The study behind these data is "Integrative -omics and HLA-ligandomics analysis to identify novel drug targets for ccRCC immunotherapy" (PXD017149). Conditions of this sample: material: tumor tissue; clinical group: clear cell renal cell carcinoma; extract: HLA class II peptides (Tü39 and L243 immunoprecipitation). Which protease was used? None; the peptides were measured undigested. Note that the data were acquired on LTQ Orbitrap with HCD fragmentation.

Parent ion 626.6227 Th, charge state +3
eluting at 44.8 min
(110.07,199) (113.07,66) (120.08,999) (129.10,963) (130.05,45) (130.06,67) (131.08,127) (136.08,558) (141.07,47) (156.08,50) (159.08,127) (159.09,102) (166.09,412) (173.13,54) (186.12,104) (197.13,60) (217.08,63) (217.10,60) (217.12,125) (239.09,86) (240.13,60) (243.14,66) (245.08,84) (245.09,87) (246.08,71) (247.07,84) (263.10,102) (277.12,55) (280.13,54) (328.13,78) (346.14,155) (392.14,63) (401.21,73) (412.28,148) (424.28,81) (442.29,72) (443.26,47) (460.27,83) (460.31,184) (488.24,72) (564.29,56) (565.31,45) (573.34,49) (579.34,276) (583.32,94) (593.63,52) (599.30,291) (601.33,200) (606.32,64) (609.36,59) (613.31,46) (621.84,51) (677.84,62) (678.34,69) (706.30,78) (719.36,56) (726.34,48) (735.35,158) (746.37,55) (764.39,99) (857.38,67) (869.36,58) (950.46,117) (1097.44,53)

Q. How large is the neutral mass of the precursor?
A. From (m/z − 1.00728) × 3 we get 1876.846 Da.

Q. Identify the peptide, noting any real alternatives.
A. GTGGKSIYGEKFEDENF, 99%

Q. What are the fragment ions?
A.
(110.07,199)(?) (113.07,66)(?) (120.08,999)(F immonium) (129.10,963)(?) (130.05,45)(?) (130.06,67)(?) (131.08,127)(a2) (136.08,558)(Y immonium) (141.07,47)(b2-H2O) (156.08,50)(?) (159.08,127)(b2) (159.09,102)(?) (166.09,412)(y1) (173.13,54)(?) (186.12,104)(int GK) (197.13,60)(?) (217.08,63)(int ED-CO) (217.10,60)(?) (217.12,125)(?) (239.09,86)(?) (240.13,60)(?) (243.14,66)(int GGK) (245.08,84)(int ED) (245.09,87)(?) (246.08,71)(?) (247.07,84)(?) (263.10,102)(y2-NH3) (277.12,55)(int FE) (280.13,54)(y2) (328.13,78)(?) (346.14,155)(?) (392.14,63)(y3-NH3) (401.21,73)(b5) (412.28,148)(?) (424.28,81)(?) (442.29,72)(?) (443.26,47)(?) (460.27,83)(?) (460.31,184)(?) (488.24,72)(b6) (564.29,56)(?) (565.31,45)(?) (573.34,49)(a7) (579.34,276)(?) (583.32,94)(b7-H2O) (593.63,52)(?) (599.30,291)(?) (601.33,200)(b7) (606.32,64)(?) (609.36,59)(?) (613.31,46)(b12(2+)) (621.84,51)(?) (677.84,62)(b13(2+)) (678.34,69)(b13(2+) isotope) (706.30,78)(?) (719.36,56)(?) (726.34,48)(b14-H2O(2+)) (735.35,158)(b14(2+)) (746.37,55)(b8-H2O) (764.39,99)(b8) (857.38,67)(?) (869.36,58)(?) (950.46,117)(b10) (1097.44,53)(y9-NH3)

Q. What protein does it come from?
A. Peptidyl-prolyl cis-trans isomerase A (PPIA, P62937), residues 72 to 88.

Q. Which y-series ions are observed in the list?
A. y1 and y2.

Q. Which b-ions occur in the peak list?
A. b2, b5, b6, b7, b8, b10, b12, b13 and b14.

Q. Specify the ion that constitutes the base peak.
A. What appears at m/z 120.08 is F immonium, namely the immonium ion of phenylalanine.